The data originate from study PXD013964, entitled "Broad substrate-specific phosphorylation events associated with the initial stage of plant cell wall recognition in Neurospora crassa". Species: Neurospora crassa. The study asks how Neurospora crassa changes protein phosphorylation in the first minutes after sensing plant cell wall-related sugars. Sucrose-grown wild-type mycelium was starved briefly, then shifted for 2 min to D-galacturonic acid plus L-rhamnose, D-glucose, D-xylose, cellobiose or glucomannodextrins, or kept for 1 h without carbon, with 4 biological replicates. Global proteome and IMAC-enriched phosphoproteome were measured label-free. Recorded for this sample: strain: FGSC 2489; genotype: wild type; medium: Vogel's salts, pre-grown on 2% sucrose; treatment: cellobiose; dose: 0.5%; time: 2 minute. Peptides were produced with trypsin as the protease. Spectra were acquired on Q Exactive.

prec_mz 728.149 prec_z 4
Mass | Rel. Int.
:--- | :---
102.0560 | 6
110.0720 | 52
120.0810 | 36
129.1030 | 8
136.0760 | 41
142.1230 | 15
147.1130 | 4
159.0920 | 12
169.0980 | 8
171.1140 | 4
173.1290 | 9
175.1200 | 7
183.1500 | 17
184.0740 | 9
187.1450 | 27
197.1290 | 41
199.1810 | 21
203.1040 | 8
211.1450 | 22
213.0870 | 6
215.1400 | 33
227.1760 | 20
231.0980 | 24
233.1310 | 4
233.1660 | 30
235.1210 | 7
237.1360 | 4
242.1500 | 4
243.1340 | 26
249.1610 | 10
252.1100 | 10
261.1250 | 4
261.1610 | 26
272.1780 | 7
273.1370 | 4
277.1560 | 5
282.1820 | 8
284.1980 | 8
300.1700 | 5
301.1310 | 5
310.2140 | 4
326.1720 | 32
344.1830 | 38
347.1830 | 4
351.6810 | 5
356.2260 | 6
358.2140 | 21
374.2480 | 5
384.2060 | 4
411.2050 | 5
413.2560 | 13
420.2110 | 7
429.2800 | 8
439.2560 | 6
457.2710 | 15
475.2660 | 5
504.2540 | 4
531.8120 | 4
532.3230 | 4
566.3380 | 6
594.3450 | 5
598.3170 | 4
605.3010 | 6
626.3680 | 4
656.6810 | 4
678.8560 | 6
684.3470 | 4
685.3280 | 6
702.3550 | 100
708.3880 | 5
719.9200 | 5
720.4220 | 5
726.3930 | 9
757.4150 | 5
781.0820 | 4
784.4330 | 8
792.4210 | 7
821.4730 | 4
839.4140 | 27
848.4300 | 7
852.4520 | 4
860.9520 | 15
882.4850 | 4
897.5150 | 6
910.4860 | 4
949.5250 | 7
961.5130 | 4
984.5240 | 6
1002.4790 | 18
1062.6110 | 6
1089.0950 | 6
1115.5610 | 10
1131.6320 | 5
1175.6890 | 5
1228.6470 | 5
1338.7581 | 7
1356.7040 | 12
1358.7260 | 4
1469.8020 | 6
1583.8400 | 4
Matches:
1. ITELLYPLFVHNIGALLYHPTNQSR: secure
Formula: C136H209N35O36
Matched intensity: 78%
From protein: Cell pattern formation-associated protein asm-1 (Asm-1, Q1K6U0)
Location: 203-227
Taxon: Neurospora crassa
Measured neutral mass: 2908.567 Da
Annotation:
175.1200 → y1
504.2540 → y4
605.3010 → y5
702.3550 → y6
351.6810 → y6(2+)
839.4140 → y7
420.2110 → y7(2+)
1002.4790 → y8
1115.5610 → y9
1228.6470 → y10
1356.7040 → y12
678.8560 → y12(2+)
1469.8020 → y13
1583.8400 → y14
792.4210 → y14(2+)
860.9520 → y15(2+)
910.4860 → y16(2+)
1089.0950 → y19(2+)
726.3930 → y19(3+)
215.1400 → b2
344.1830 → b3
457.2710 → b4
684.3470 → y6-H2O
685.3280 → y6-NH3
411.2050 → y7-H2O(2+)
197.1290 → b2-H2O
326.1720 → b3-H2O
439.2560 → b4-H2O
187.1450 → a2
171.1140 → IG internal
183.1500 → PL-CO internal
199.1810 → LL-CO internal
203.1040 → TE-CO internal
211.1450 → PL internal
213.0870 → TE-H2O internal
227.1760 → LL internal
231.0980 → TE internal
233.1310 → YP-CO internal
233.1660 → LF-CO internal
235.1210 → HP internal
237.1360 → VH internal
242.1500 → IGA internal
243.1340 → EL internal
249.1610 → LY-CO internal
252.1100 → HN internal
261.1250 → YP internal
261.1610 → LF internal
273.1370 → YH-CO internal
277.1560 → LY internal
301.1310 → YH internal
358.2140 → PLF internal
384.2060 → FVH internal
594.3450 → PLFVH internal
708.3880 → PLFVHN internal
102.0560 → Imm-E
110.0720 → Imm-H
120.0810 → Imm-F
136.0760 → Imm-Y